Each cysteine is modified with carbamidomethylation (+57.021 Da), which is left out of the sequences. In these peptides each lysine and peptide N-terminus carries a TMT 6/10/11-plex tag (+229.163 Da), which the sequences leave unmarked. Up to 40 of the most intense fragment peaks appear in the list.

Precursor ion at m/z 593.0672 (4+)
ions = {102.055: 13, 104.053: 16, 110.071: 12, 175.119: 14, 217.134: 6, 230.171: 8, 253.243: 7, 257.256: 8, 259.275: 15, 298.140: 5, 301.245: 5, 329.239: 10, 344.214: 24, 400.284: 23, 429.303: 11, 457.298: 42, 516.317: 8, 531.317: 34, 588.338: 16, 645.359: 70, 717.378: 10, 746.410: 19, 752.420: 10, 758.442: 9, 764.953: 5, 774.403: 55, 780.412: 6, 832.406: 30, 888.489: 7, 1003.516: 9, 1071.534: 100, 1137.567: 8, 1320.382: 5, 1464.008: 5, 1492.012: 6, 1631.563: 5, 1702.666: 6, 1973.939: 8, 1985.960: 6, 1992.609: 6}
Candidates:
- NIMEDPFIREHIEDLLR, probability 0.99
PTMs: only the fixed ones
Formula: C102[13C]4H170N27[15N]O31S
Monoisotopic mass: 2368.2412 Da
Mass error: -0.6 ppm
Matched intensity: 44%
Backbone bonds with an ion: 9 of 16
Organism: Mytilus galloprovincialis
Precursor neutral mass: 2368.240 Da
Ion assignments:
m/z 645.36: y5
m/z 457.30: b2
m/z 832.41: b5
m/z 344.21: b1
m/z 588.34: b3
m/z 104.05: imm(M)
m/z 175.12: y1
m/z 102.06: imm(E)
m/z 110.07: imm(H)
m/z 429.30: a2
m/z 717.38: b4
m/z 758.44: y6
m/z 516.32: y4
m/z 230.17: intact tag
m/z 780.41: internal-PFIREH

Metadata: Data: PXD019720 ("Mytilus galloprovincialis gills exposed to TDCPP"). The sample was sourced from Mytilus galloprovincialis. Conditions of this sample: run type: fraction series; material: gills; mixed conditions: control, solvent control (acetone) and TDCPP 10 µg/L at 7 and 28 days; extract: high pH reversed-phase peptide fraction; fraction: fraction 5. Proteolytic enzyme: trypsin. Acquisition was done on LTQ Orbitrap Elite.